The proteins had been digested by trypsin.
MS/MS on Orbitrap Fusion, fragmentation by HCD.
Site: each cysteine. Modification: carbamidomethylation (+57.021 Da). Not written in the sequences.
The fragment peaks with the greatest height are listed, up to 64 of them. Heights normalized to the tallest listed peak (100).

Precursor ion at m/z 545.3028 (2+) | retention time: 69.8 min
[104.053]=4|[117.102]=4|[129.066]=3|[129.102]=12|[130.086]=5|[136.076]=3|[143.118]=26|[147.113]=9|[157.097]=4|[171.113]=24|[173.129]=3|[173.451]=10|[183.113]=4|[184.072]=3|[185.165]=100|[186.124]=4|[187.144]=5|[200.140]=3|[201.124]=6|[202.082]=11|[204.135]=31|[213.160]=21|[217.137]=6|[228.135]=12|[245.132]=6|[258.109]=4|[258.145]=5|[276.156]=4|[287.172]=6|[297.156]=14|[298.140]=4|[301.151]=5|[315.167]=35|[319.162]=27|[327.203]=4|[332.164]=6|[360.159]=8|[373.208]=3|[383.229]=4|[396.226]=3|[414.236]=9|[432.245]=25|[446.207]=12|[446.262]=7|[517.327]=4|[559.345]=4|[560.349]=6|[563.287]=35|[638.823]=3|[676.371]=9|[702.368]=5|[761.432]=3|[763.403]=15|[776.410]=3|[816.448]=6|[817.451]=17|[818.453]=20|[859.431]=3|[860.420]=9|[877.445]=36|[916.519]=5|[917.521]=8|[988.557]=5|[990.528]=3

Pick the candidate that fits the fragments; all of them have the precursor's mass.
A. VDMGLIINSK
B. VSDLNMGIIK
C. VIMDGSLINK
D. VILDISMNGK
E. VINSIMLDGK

Which one? E, VINSIMLDGK. Count of matched b and y ions: 2 for A, 2 for B, 4 for C, 5 for D and 12 for E.

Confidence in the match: 99%
Ion assignments: y1 at 147.11, y2 at 204.14, y3 at 319.16, y4 at 432.25, y5 at 563.29, y6 at 676.37, y7 at 763.40, y8 at 877.45, y9 at 990.53, b2 at 213.16, b3 at 327.20, b4 at 414.24, y1-H2O at 129.10, y1-NH3 at 130.09, y2-H2O at 186.12, y3-H2O at 301.15, y8-H2O at 859.43, y8-NH3 at 860.42, b4-H2O at 396.23, a2 at 185.17, internal SI-CO at 173.13, internal SI-H2O at 183.11, internal NS-H2O at 184.07, internal IN-CO at 200.14, internal SI at 201.12, internal NS at 202.08, internal IM-CO at 217.14, internal IN at 228.14, internal IM at 245.13, internal INS-H2O at 297.16, internal INS at 315.17, internal SIM at 332.16, internal MLD at 360.16, internal NSIM at 446.21, imm(M) at 104.05